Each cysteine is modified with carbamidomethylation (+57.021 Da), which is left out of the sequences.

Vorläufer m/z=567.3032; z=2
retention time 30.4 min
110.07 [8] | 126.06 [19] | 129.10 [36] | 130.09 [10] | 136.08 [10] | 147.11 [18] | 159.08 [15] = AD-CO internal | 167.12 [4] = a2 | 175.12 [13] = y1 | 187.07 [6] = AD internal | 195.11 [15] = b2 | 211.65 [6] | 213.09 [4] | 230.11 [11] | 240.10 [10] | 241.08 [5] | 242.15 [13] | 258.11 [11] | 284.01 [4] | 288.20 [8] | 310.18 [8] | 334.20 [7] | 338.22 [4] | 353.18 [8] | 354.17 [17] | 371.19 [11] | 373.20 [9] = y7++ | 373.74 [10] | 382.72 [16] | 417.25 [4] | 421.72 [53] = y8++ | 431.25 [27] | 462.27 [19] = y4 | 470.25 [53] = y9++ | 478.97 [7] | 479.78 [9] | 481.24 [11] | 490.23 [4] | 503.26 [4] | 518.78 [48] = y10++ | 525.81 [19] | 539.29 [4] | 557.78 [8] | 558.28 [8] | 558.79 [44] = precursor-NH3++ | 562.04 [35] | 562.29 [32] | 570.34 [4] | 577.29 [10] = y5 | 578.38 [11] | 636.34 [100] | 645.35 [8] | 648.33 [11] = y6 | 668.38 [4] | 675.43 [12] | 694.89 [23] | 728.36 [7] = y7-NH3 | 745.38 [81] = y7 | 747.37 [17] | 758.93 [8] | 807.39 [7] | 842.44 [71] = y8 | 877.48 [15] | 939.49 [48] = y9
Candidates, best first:
- PPPPPADSVTR [99%]
Modifications: none
Formula: C50H80N14O16
Calculated mass: 1132.5877 Da
Precursor error: +3.7 ppm
Bonds covered: 8 of 10
Protein match: Amyloid beta precursor protein binding family B member 2 (APBB2, Q92870)
Protein positions: 721-731
Organism: Homo sapiens
Observed mass: 1132.592 Da
Order not fixed by the main ion series: S8-T10

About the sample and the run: The sample derives from Homo sapiens. The enzyme used for digestion was trypsin. Fragmentation technique: HCD.